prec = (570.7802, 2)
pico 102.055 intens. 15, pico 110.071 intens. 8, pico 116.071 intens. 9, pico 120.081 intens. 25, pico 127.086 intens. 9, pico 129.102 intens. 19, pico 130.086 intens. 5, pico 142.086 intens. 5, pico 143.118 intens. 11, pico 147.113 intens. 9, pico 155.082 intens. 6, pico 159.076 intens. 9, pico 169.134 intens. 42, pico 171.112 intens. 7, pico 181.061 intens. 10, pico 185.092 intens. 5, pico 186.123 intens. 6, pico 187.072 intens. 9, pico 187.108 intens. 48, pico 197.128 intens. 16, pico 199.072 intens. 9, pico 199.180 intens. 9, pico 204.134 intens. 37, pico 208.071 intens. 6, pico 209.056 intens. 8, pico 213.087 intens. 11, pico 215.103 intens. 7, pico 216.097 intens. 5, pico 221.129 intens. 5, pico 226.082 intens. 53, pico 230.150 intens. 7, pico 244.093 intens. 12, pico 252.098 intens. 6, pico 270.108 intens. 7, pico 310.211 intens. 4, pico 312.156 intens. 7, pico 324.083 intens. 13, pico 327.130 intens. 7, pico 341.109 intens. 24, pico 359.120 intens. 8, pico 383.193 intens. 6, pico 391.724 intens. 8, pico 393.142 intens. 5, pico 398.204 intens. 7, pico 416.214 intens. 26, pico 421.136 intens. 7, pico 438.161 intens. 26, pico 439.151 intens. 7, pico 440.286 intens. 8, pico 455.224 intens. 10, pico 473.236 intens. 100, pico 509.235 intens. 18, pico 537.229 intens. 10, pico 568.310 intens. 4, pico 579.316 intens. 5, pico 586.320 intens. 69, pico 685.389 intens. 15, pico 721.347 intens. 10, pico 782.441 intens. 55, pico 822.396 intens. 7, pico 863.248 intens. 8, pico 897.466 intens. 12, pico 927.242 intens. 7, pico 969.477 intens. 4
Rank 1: ENDPVLGPDGK
Estimated confidence: 99%
Modifications: none
Molecular formula: C48H77N13O19
Calculated monoisotopic mass: 1139.5459 Da
Precursor error: -0.0 ppm
Intensity explained: 78%
Cleavages seen: 9 of 10
Source protein: Serine protease inhibitor Kazal-type 5 (SPINK5, Q9NQ38)
Protein's organism: Homo sapiens
Assigned peaks: 102.06 -> a1, 127.09 -> int GP-CO, 129.10 -> y1-H2O, 130.09 -> y1-NH3, 143.12 -> int LG-CO, 147.11 -> y1, 155.08 -> int GP, 169.13 -> int PV-CO, 171.11 -> int LG, 185.09 -> int DP-CO, 186.12 -> y2-H2O, 187.11 -> y2-NH3, 197.13 -> int PV, 204.13 -> y2, 213.09 -> int DP, 216.10 -> a2, 226.08 -> b2-H2O, 244.09 -> b2, 270.11 -> int GPD, 310.21 -> int PVL, 312.16 -> int DPV, 327.13 -> int NDP, 341.11 -> b3-H2O, 359.12 -> b3, 383.19 -> int LGPD, 391.72 -> y8++, 398.20 -> y4-H2O, 416.21 -> y4, 438.16 -> b4-H2O, 439.15 -> b4-NH3, 455.22 -> y5-H2O, 473.24 -> y5, 537.23 -> b5-H2O, 568.31 -> y6-H2O, 579.32 -> int PVLGPD, 586.32 -> y6, 685.39 -> y7, 782.44 -> y8, 822.40 -> b8, 897.47 -> y9

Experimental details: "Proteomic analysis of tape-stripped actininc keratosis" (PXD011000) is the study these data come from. Derived from Homo sapiens. Experimental condition: material: skin stratum corneum (tape strip); clinical group: actinic keratosis lesion. Digestion was done with trypsin. Fragmentation was carried out by HCD, with Q Exactive as the instrument.